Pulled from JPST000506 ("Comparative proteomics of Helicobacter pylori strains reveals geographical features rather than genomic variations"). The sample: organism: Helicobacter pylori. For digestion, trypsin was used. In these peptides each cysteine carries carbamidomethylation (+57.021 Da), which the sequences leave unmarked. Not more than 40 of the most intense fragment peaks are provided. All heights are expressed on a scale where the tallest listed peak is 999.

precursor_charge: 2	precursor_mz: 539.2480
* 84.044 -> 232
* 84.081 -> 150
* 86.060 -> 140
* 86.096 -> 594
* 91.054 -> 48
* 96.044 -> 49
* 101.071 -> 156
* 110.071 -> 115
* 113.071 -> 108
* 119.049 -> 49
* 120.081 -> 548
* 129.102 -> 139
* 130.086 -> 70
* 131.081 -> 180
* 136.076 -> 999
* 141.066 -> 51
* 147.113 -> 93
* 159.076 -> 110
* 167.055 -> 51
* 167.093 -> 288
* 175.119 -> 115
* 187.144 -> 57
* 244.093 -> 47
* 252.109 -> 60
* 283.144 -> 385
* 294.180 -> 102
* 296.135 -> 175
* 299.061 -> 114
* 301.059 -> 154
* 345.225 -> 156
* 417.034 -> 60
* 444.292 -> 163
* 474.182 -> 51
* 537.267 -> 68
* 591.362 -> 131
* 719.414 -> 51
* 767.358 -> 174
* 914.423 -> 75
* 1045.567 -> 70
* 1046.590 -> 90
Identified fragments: y1+ = 147.113; y2+ = 294.180; y4+ = 537.267; y6+ = 767.358; y7+ = 914.423; y1-H2O+ = 129.102; y1-NH3+ = 130.086; a2+ = 283.144; TENE internal = 474.182; imm(E-H2O) = 84.044; imm(K-NH3) = 84.081; imm(F) = 120.081; imm(Y) = 136.076
Best match: YFTENEFK - 99%
Modified residues: none | Matched intensity: 48% | Backbone bonds with an ion: 5 of 7 | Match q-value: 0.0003